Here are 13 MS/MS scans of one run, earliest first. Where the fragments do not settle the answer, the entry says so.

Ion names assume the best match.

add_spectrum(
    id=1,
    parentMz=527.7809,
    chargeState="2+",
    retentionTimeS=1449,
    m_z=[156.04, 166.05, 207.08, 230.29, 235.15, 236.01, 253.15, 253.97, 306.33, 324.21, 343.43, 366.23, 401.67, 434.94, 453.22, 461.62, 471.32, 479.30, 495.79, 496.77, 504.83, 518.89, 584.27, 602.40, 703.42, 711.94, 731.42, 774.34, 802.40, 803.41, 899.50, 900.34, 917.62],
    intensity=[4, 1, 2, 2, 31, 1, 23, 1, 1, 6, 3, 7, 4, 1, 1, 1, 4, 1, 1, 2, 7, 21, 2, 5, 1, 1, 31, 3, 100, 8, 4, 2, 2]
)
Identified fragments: 156.04 y1; 253.15 y2; 324.21 y3; 343.43 b1; 471.32 b2; 602.40 b3; 731.42 b4; 802.40 b5; 899.50 b6; 235.15 y2-H2O; 518.89 parent-H2O++; 803.41 b5 M+1; 900.34 b6 M+1
Best hit: (+229.16)-LQMEAPH - confident, 99%

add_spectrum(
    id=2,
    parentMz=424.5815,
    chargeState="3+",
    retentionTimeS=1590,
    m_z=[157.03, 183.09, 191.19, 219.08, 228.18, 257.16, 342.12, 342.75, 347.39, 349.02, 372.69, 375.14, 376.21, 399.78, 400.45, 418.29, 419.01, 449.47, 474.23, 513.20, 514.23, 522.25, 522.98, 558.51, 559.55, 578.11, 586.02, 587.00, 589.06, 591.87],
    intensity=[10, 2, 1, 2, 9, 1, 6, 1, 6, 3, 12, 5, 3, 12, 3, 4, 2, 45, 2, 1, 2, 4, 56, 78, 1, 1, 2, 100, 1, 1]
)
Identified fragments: 342.12 y4++; 399.78 y5++; 449.47 y6++; 522.98 y7++; 349.02 y7+++; 558.51 y8++; 372.69 y8+++; 587.00 y9++; 157.03 b2; 228.18 b3; 375.14 b4; 474.23 b5
Best hit: VGAFVDAVHK(+229.16) - confident, 99%

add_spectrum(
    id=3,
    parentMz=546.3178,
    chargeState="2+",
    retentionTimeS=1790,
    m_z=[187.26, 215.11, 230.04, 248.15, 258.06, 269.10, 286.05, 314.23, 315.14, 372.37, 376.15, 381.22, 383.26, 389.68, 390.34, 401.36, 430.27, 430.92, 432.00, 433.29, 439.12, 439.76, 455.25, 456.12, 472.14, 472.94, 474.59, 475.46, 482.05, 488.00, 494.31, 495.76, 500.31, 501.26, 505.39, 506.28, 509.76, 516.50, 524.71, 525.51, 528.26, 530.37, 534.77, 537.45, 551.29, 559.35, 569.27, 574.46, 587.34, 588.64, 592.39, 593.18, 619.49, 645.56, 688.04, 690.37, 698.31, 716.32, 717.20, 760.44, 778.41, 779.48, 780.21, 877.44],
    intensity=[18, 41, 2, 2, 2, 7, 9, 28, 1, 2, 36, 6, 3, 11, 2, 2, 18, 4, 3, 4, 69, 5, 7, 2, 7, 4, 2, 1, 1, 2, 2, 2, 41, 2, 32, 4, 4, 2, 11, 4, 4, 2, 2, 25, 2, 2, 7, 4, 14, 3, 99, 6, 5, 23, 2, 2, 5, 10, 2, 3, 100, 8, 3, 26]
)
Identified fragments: 376.15 y1; 505.39 y2; 592.39 y3; 778.41 y4; 389.68 y4++; 877.44 y5; 439.12 y5++; 495.76 y6++; 215.11 b2; 314.23 b3; 500.31 b4; 587.34 b5; 716.32 b6; 760.44 y4-H2O; 430.27 y5-H2O++; 569.27 b5-H2O; 698.31 b6-H2O; 187.26 a2; 559.35 a5; 537.45 parent-H2O++; 501.26 b4 M+1; 506.28 y2 M+1; 717.20 b6 M+1; 779.48 y4 M+1
Best hit: TLVWSEK(+229.16) - confident, 99%

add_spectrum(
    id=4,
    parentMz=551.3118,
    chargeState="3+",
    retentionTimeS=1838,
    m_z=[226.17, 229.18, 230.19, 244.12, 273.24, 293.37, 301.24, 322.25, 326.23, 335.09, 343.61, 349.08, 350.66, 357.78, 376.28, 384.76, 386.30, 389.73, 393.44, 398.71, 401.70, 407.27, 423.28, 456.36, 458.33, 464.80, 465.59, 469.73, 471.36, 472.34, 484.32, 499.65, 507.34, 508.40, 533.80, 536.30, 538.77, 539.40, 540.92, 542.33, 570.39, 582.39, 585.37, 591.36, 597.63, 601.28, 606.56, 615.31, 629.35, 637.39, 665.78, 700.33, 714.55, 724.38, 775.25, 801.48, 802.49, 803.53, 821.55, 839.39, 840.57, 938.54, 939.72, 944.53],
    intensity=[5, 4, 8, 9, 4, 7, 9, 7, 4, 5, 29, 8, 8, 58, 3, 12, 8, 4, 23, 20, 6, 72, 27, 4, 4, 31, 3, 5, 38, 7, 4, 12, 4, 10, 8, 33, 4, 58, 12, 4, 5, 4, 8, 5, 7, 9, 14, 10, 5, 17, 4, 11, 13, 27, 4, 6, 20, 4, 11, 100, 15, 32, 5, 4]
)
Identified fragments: 322.25 y2; 423.28 y3; 536.30 y4; 637.39 y5; 724.38 y6; 839.39 y7; 938.54 y8; 469.73 y8++; 591.36 y10++; 471.36 b2; 585.37 b3; 714.55 b4; 357.78 b4++; 407.27 b5++; 464.80 b6++; 508.40 b7++; 615.31 b9++; 606.56 b9-H2O++; 472.34 b2 M+1; 840.57 y7 M+1; 939.72 y8 M+1
Best hit: IK(+229.16)NEVDSTLTFR - confident, 99%

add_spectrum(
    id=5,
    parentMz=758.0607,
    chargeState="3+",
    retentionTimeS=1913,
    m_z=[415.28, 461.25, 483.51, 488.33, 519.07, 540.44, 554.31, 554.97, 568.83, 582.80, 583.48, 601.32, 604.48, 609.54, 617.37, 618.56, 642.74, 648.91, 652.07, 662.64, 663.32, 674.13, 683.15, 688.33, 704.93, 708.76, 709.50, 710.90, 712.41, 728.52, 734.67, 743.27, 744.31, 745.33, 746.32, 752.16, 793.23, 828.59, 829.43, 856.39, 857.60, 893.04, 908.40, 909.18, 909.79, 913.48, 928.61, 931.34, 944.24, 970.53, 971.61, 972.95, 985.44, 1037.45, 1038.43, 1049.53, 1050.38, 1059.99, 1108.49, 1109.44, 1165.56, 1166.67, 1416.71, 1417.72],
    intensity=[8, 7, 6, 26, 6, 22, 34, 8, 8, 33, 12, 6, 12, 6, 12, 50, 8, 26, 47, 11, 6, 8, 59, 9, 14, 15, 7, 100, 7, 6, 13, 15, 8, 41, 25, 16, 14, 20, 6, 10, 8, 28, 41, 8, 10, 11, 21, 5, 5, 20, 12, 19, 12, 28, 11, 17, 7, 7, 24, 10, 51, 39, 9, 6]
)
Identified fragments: 488.33 y4; 617.37 y5; 688.33 y6; 745.33 y7; 908.40 y8; 1037.45 y9; 519.07 y9++; 1108.49 y10; 554.97 y10++; 1165.56 y11; 583.48 y11++; 652.07 y12++; 1416.71 y14; 708.76 y14++; 944.24 y16++; 972.95 y17++; 648.91 y17+++; 710.90 y18+++; 734.67 y19+++; 743.27 b5; 856.39 b6; 913.48 b7; 970.53 b8; 554.31 b9++; 582.80 b10++; 618.56 b11++; 683.15 b12++; 793.23 b14++; 828.59 b15++; 893.04 b16++; 928.61 b17++; 985.44 b18++; 1049.53 b19++; 609.54 b11-H2O++; 752.16 parent-H2O+++; 744.31 b5 M+1; 746.32 y7 M+1; 971.61 b8 M+1; 1038.43 y9 M+1; 1109.44 y10 M+1; 1166.67 y11 M+1; 1417.72 y14 M+1
Best hit: AAWGK(+229.16)IGGHGAEYGAEALER - confident, 99%

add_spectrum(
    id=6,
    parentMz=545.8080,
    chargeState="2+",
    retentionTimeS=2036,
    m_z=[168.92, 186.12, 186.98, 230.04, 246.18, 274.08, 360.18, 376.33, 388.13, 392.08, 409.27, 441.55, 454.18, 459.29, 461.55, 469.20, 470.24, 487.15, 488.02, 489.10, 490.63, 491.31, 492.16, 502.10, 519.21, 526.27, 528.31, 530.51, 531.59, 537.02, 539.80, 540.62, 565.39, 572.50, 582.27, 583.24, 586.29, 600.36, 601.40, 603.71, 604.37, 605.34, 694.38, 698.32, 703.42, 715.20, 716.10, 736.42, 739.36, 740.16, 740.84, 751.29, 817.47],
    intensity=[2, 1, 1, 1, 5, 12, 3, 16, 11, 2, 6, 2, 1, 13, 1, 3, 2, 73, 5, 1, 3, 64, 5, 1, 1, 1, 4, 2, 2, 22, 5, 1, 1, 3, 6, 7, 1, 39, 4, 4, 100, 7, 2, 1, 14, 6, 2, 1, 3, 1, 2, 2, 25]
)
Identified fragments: 376.33 y1; 491.31 y2; 604.37 y3; 703.42 y4; 817.47 y5; 409.27 y5++; 274.08 b2; 388.13 b3; 487.15 b4; 600.36 b5; 715.20 b6; 469.20 b4-H2O; 582.27 b5-H2O; 583.24 b5-NH3; 246.18 a2; 360.18 a3; 459.29 a4; 537.02 parent-H2O++; 488.02 b4 M+1; 492.16 y2 M+1; 601.40 b5 M+1; 605.34 y3 M+1; 716.10 b6 M+1
Best hit: SWNVIDK(+229.16) - confident, 99%

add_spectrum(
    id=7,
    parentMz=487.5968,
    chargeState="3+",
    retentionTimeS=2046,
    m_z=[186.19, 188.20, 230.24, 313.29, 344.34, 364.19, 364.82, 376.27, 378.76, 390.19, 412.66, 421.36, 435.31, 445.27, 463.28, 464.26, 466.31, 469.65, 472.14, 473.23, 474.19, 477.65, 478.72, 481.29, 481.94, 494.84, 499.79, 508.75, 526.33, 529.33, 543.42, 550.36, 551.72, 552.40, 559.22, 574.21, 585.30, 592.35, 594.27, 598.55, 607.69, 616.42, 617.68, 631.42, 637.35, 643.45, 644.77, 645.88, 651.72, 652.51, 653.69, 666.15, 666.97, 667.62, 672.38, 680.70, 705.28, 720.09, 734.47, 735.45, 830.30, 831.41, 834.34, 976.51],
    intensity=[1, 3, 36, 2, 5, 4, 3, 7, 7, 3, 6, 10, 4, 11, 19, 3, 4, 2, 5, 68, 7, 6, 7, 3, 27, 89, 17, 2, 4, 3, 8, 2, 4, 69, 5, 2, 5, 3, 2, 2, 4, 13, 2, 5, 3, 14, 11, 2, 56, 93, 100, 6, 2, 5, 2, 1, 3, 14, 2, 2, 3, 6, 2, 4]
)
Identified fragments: 376.27 y1; 463.28 y2; 364.19 y4++; 421.36 y5++; 494.84 y6++; 559.22 y7++; 344.34 b1; 473.23 b2; 734.47 b4; 499.79 b6++; 543.42 b7++; 592.35 a3; 445.27 a2 or y2-H2O; 481.94 parent-H2O+++; 464.26 y2 M+1; 474.19 b2 M+1
Best hit: (+229.16)-NEFNLESK(+229.16) with a sodium ion in place of a proton (+21.982 Da); the site is not settled - fairly confident, 90%

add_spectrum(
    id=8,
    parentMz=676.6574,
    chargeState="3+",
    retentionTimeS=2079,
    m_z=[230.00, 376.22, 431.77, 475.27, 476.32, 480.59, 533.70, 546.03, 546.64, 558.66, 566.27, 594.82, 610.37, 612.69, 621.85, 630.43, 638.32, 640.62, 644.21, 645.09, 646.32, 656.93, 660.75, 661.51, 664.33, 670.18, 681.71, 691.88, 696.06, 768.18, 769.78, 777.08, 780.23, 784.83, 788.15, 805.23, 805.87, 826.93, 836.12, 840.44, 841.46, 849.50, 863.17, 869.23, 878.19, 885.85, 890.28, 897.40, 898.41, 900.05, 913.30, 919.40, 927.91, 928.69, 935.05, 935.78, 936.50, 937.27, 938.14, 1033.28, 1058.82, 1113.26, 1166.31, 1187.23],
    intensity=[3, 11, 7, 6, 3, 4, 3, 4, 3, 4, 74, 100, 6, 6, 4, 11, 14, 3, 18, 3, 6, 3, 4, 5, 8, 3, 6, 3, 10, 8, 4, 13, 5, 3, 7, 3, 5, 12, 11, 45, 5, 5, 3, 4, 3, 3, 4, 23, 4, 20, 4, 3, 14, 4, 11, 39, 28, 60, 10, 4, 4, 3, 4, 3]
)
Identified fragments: -
Best hit: no peptide assigned

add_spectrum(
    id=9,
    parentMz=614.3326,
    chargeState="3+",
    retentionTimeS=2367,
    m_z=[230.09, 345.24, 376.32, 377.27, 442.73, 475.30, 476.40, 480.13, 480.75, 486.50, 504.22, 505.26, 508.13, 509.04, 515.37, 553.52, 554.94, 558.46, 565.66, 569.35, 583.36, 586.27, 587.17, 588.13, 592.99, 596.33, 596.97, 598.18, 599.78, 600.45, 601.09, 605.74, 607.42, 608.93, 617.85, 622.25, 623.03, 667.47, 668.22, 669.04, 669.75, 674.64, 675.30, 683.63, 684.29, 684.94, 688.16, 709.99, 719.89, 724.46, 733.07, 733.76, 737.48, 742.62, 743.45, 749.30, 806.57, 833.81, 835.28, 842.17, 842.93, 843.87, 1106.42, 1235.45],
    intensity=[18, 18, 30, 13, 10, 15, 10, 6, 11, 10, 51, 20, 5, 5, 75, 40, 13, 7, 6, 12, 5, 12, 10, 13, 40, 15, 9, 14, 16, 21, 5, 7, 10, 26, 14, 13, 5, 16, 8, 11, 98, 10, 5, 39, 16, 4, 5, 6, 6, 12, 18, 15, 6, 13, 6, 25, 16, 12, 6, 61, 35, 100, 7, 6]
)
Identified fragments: 376.32 y1; 504.22 y2; 569.35 y8++; 617.85 y9++; 667.47 y10++; 749.30 y11++; 345.24 b1; 508.13 b2; 607.42 b3; 601.09 b9++; 669.75 b10++; 733.76 b11++; 737.48 y4-NH3; 442.73 b6-H2O++; 724.46 b11-H2O++; 505.26 y2 M+1
Best hit: (+229.16)-DYVPPTANLDQK(+229.16), carrying a sodium ion in place of a proton (+21.982 Da) at an undetermined site - fairly confident, 90%

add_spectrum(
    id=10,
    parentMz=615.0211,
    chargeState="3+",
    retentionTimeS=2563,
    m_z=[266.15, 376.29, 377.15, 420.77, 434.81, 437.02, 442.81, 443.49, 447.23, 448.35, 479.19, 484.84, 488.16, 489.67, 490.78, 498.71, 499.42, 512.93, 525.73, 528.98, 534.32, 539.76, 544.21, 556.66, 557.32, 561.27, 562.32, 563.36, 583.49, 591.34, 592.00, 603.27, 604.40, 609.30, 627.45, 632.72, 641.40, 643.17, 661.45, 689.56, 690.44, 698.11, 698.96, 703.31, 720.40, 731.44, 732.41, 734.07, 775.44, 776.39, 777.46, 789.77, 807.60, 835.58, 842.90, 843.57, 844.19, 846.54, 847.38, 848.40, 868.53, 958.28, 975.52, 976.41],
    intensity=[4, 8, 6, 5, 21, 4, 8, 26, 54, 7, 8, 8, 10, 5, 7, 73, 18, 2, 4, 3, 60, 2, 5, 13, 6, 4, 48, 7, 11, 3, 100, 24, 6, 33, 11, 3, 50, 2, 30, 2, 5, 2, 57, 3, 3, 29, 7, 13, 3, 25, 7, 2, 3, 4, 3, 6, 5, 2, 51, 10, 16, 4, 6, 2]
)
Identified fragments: 376.29 y1; 447.23 y2; 562.32 y3; 661.45 y4; 776.39 y5; 847.38 y6; 975.52 y7; 488.16 y7++; 556.66 y8++; 734.07 y11++; 603.27 b3; 731.44 b4; 868.53 b5; 434.81 b5++; 498.71 b6++; 534.32 b7++; 592.00 b8++; 641.40 b9++; 698.96 b10++; 609.30 parent-H2O+++; 448.35 y2 M+1; 563.36 y3 M+1; 604.40 b3 M+1; 732.41 b4 M+1; 777.46 y5 M+1; 848.40 y6 M+1; 976.41 y7 M+1
Best hit: (+229.16)-FLLQHQADVN(+0.98)AK(+229.16) - confident, 99%

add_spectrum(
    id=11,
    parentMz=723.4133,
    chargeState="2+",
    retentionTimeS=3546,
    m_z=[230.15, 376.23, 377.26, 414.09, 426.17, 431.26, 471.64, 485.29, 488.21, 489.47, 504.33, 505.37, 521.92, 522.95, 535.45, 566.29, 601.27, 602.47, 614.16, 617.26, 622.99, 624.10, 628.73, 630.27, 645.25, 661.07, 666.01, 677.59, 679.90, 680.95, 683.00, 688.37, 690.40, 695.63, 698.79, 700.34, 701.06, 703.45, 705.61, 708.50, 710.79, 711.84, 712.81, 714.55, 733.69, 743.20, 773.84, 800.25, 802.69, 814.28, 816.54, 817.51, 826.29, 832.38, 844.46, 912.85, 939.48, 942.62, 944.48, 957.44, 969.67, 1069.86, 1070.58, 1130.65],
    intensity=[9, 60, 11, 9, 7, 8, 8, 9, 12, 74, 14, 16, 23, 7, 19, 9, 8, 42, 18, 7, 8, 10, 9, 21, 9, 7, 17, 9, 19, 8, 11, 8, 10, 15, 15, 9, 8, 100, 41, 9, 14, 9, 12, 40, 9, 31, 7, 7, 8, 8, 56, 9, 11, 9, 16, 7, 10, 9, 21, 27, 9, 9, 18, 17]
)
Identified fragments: 376.23 y1; 489.47 y2; 602.47 y3; 703.45 y4; 816.54 y5; 944.48 y6; 1130.65 y8; 431.26 b3; 630.27 b5; 743.20 b6; 844.46 b7; 957.44 b8; 1070.58 b9; 826.29 b7-H2O; 939.48 b8-H2O; 714.55 parent-H2O++; 377.26 y1 M+1; 817.51 y5 M+1
Best hit: WEDAQITLLK(+229.16) - confident, 99%

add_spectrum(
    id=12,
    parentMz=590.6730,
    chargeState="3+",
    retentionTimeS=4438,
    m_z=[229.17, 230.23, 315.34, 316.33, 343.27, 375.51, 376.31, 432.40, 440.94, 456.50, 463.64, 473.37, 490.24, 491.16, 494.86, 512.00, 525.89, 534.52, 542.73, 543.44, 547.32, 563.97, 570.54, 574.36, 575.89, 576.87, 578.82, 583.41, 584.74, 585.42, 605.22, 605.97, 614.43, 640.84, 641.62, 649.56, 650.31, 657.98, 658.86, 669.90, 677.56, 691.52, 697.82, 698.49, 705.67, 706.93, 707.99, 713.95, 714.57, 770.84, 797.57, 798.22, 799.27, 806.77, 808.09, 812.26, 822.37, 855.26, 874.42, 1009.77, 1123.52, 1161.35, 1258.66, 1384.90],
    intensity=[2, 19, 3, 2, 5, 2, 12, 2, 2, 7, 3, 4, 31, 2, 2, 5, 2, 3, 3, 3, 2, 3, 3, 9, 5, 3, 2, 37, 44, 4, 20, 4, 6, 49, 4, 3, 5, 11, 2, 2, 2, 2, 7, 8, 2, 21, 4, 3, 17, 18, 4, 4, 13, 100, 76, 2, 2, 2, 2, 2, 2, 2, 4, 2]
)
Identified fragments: 376.31 y1; 490.24 y2; 605.22 y3; 463.64 y6++; 614.43 y9++; 657.98 y10++; 714.57 y11++; 343.27 b1; 456.50 b2; 543.44 b3; 583.41 b9++; 640.84 b10++; 697.82 b11++; 473.37 y2-NH3; 574.36 b9-H2O++; 315.34 a1; 584.74 parent-H2O+++; 491.16 y2 M+1
Best hit: (+229.16)-LISLTSALDDNK(+229.16) with a sodium ion in place of a proton (+21.982 Da); the site is not settled - fairly confident, 90%

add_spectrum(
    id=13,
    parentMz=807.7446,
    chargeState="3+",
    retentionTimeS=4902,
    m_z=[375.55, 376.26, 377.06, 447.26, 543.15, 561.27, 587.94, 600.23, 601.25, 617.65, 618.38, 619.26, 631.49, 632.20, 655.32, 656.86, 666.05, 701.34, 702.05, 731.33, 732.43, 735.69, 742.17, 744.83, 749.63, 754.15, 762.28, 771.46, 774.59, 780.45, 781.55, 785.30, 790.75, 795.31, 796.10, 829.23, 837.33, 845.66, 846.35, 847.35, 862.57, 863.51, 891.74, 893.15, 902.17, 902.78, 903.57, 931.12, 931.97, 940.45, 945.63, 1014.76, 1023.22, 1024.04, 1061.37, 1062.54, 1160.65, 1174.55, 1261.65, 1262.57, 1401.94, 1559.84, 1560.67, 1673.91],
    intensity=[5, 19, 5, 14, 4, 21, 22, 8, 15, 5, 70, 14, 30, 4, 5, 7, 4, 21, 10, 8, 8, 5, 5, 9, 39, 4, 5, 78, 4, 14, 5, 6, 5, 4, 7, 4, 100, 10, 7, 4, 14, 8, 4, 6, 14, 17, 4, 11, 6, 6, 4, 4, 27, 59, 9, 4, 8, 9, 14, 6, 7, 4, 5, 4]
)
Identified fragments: 376.26 y1; 447.26 y2; 561.27 y3; 618.38 y4; 749.63 y5; 862.57 y6; 1160.65 y10; 655.32 b3; 742.17 b4; 1061.37 b7; 1174.55 b8; 587.94 b8++; 1261.65 b9; 631.49 b9++; 666.05 b10++; 701.34 b11++; 744.83 b12++; 1559.84 b13; 780.45 b13++; 837.33 b14++; 902.78 b15++; 931.12 b16++; 1023.22 b18++; 601.25 y4-NH3; 731.33 y5-H2O; 732.43 y5-NH3; 656.86 b10-H2O++; 771.46 b13-H2O++; 377.06 y1 M+1; 619.26 y4 M+1; 863.51 y6 M+1; 1062.54 b7 M+1; 1262.57 b9 M+1; 1560.67 b13 M+1
Best hit: (+229.16)-YFDSFGDLSS(-18.01)ASAIMGNAK(+229.16) - fairly confident, 85%

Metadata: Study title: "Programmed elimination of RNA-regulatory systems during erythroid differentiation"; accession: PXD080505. The study's record names Homo sapiens and Mus musculus. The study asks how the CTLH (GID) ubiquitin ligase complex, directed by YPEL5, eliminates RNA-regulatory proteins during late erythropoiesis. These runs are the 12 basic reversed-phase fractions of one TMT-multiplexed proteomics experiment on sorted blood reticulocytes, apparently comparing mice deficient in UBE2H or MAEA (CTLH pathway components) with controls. Sorted reticulocytes lysed in urea, reduced/alkylated, chloroform-methanol precipitated, Trypsin/LysC digested, TMT labeled, pooled, basic pH reversed-phase fractionated (12 fractions), nanoLC on Accucore C18, Orbitrap Lumos/Ascend with FAIMS in SPS-MS3 mode. Experimental condition: material: sorted blood reticulocytes; method: TMT multiplexed, SPS-MS3 with FAIMS; fraction: BPRP fraction 02. Digestion enzyme: trypsin. The technique used to fragment the peptides was CID. MS2 resolution: low (0.5 m/z tolerance).